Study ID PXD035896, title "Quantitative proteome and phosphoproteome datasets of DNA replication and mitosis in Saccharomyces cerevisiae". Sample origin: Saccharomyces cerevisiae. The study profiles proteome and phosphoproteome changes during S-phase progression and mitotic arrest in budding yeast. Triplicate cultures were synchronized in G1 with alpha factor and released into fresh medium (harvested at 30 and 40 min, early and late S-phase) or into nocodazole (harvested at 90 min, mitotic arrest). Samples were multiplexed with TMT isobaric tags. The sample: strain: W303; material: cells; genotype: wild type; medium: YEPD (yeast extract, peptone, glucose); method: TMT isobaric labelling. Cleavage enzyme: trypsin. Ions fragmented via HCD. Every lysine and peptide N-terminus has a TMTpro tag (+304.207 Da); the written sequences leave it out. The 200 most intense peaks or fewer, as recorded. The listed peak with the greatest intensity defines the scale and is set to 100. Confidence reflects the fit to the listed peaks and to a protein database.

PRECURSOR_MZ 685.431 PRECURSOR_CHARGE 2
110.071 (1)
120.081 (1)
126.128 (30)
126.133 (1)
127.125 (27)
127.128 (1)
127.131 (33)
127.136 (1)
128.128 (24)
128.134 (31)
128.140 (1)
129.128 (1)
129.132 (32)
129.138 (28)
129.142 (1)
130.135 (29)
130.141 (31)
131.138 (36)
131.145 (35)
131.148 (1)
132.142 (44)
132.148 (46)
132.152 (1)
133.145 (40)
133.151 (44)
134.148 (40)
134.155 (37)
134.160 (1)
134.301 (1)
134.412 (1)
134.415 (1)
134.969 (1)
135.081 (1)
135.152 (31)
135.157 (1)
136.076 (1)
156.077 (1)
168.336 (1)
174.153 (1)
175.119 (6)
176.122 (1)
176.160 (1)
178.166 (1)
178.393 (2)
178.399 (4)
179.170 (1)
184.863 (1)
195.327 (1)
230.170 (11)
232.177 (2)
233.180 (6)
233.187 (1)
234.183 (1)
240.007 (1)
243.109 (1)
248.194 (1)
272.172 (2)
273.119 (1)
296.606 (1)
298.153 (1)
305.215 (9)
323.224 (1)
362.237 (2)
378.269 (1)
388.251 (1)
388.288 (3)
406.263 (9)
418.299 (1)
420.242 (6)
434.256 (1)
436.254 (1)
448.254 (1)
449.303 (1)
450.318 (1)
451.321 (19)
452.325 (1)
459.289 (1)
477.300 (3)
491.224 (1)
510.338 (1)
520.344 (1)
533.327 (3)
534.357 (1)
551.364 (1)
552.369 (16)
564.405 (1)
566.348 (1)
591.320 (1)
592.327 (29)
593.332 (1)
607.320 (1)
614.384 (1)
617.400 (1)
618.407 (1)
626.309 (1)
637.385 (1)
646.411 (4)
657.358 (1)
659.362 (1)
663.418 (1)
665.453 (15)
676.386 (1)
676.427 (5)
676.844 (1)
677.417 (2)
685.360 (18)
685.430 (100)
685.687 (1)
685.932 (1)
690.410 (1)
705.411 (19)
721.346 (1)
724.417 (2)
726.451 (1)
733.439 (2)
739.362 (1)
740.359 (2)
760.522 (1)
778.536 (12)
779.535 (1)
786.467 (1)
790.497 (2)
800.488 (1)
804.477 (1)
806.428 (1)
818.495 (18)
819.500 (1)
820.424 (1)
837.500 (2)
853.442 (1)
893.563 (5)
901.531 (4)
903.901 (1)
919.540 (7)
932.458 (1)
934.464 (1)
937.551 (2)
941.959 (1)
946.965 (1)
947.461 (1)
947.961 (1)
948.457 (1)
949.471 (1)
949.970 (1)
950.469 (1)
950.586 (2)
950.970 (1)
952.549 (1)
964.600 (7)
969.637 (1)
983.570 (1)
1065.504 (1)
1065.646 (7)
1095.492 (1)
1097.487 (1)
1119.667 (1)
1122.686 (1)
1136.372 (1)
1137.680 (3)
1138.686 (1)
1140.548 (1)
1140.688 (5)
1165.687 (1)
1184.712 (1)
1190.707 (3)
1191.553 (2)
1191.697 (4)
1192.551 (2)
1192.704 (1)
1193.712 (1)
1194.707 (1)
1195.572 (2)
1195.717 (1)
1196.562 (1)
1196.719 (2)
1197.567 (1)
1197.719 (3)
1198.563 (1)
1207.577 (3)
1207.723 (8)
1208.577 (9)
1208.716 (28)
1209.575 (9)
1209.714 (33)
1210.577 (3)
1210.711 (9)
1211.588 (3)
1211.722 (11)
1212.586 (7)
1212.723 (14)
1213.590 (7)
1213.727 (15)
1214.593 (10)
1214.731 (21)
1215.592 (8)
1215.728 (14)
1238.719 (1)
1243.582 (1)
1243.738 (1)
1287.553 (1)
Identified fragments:
451.321: y1
552.369: y2
665.453: y3
778.536: y4
893.563: y5
964.600: y6
406.263: b1
477.300: b2
592.327: b3
705.411: b4
818.495: b5
919.540: b6
534.357: y2-H2O
760.522: y4-H2O
459.289: b2-H2O
800.488: b5-H2O
901.531: b6-H2O
378.269: a1
449.303: a2
677.417: a4
790.497: a5
676.427: p-H2O^2+
685.430: p^2+
305.215: tag ion
126.128: reporter ion
126.133: reporter ion
127.125: reporter ion
127.128: reporter ion
127.131: reporter ion
127.136: reporter ion
128.128: reporter ion
128.134: reporter ion
128.140: reporter ion
129.128: reporter ion
129.132: reporter ion
129.138: reporter ion
129.142: reporter ion
130.135: reporter ion
130.141: reporter ion
131.138: reporter ion
131.145: reporter ion
131.148: reporter ion
132.142: reporter ion
132.148: reporter ion
132.152: reporter ion
133.145: reporter ion
133.151: reporter ion
134.148: reporter ion
134.155: reporter ion
134.160: reporter ion
135.152: reporter ion
135.157: reporter ion
452.325: y1 isotope
593.332: b3 isotope
685.932: p^2+ isotope
779.535: y4 isotope
819.500: b5 isotope
Best hit: TADILTK
Posterior probability: 0.99
Chemical formula: C49[13C]14H110N10[15N]4O18
Share of listed intensity explained: 69%
Protein: Heat shock protein STI1 (STI1, P15705)
Residues: 368-374
Precursor neutral mass: 1368.847 Da
Stretches of unproven order: none
Likely co-fragmented peptide: DLLSADK, charge 2, m/z 685.41; its peaks: b2 533.327, y2 566.348, y3 637.385, b3 646.411, y4 724.417, b4 733.439, b5 804.477, y5 837.500, y6 950.586